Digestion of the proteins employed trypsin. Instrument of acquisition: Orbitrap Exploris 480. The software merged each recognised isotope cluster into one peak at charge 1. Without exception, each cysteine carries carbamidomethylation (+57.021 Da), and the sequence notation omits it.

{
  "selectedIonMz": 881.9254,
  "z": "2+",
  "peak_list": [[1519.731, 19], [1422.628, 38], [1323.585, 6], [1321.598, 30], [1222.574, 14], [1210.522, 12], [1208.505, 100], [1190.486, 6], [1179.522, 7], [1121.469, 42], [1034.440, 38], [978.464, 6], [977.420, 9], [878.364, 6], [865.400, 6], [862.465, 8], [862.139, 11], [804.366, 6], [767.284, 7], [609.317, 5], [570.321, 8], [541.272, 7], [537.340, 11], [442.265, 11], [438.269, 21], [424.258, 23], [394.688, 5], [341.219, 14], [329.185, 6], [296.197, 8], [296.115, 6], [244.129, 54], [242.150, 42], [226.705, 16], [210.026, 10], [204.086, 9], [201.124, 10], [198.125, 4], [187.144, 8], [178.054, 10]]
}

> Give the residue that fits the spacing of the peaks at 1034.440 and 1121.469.
Observed 87.029, residue mass 87.032, matched to serine (S).

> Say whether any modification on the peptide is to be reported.
Modifications to report: none.

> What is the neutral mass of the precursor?
1761.836 Da, calculated as (m/z − 1.00728) × 2.

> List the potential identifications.
GAIVTISSGSCCKPTPQ
Reliability: 0.99

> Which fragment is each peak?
{"244.13": "y2 +PQ", "570.32": "y5 +KPT", "977.42": "y8 +SCC", "1034.44": "y9 +G", "1121.47": "y10 +S", "1208.51": "y11 +S", "1422.63": "y13 +TI", "242.15": "b3 +GAI", "341.22": "b4 +V", "442.27": "b5 +T", "1519.73": "b15", "1190.49": "y11-18", "424.26": "b5-18", "537.34": "b6-18", "201.12": "int. VT"}